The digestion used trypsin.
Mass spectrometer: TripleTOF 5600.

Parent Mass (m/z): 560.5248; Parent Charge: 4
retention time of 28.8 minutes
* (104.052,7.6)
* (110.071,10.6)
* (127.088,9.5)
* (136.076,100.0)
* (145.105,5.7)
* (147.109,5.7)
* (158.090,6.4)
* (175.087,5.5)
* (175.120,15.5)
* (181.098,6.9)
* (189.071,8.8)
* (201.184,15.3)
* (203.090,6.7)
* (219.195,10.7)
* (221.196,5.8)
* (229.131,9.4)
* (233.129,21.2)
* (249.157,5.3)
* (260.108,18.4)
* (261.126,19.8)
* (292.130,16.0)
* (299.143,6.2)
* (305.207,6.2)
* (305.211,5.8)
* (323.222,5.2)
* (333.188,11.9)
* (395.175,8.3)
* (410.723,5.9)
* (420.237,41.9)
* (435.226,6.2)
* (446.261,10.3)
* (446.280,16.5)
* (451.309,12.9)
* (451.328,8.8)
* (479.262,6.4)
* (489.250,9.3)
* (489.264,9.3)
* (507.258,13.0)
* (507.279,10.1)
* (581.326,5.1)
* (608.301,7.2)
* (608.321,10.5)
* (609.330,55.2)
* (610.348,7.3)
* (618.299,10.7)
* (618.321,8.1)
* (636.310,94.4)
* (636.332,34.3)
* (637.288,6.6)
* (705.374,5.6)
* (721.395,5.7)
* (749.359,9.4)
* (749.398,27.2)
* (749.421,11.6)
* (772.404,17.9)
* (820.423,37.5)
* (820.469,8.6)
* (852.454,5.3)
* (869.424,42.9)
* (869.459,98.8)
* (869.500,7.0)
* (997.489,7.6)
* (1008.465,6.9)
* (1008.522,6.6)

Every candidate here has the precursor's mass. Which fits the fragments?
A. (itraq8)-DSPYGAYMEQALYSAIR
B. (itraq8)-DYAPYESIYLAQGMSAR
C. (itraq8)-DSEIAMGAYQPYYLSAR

C, sequence (itraq8)-DSEIAMGAYQPYYLSAR.

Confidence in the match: 99%
Peaks accounted for: 175.120 = y1, 333.188 = y3, 446.280 = y4, 609.330 = y5, 772.404 = y6, 869.459 = y7, 435.226 = y7²⁺, 420.237 = b1, 507.279 = b2, 636.310 = b3, 749.398 = b4, 820.423 = b5, 158.090 = y1-NH3, 229.131 = y2-NH3, 489.264 = b2-H2O, 618.299 = b3-H2O, 608.321 = a3, 189.071 = internal-MG, 260.108 = internal-AMG, 292.130 = internal-YQ, 104.052 = immonium M, 136.076 = immonium Y, 305.211 = tag ion